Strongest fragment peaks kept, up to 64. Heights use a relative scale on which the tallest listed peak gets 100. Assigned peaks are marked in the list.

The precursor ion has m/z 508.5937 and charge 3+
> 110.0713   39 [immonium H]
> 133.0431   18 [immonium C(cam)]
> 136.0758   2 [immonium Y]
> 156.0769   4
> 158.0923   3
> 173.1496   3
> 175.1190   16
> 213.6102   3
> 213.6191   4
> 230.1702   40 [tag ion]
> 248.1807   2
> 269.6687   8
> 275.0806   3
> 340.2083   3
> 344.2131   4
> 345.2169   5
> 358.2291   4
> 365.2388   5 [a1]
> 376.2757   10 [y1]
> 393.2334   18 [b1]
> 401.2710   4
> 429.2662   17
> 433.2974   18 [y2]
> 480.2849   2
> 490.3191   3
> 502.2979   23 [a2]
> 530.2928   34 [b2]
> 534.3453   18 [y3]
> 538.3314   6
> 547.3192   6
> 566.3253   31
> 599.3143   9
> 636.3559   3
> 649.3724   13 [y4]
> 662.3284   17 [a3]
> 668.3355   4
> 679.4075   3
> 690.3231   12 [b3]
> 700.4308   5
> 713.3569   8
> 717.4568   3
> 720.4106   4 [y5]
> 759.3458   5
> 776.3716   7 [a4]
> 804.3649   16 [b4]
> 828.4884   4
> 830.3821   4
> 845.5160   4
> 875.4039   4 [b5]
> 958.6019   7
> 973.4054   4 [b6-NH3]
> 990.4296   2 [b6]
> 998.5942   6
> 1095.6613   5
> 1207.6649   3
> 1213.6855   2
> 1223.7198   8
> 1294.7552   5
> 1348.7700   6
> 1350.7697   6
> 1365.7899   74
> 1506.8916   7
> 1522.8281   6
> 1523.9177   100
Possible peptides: {"(tmt)-YHC(cam)NADTGK(tmt)": "99%"}
PTMs: a TMT 6/10/11-plex tag on the N-terminus, carbamidomethylation on C3 and a TMT 6/10/11-plex tag on K9
Calculated mass: 1522.7604 Da
Error: -0.7 ppm
Matched intensity: 42%
Bonds covered: 8 of 8
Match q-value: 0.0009
Protein match: Kinetochore-associated protein 1 (KNTC1, P50748)
Residues: 1093-1101
Order not shown by the fragments: none

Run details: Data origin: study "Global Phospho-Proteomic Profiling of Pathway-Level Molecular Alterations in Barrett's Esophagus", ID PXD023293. Species of origin: Homo sapiens. Sample details: material: esophageal biopsy; multiplexed: Barrett's esophagus, paired adjacent normal and non-Barrett's control biopsies. Protease for the digest: trypsin. Instrument = Q Exactive HF-X. Processing: isotope clusters collapsed and converted to charge 1; other peaks left as measured.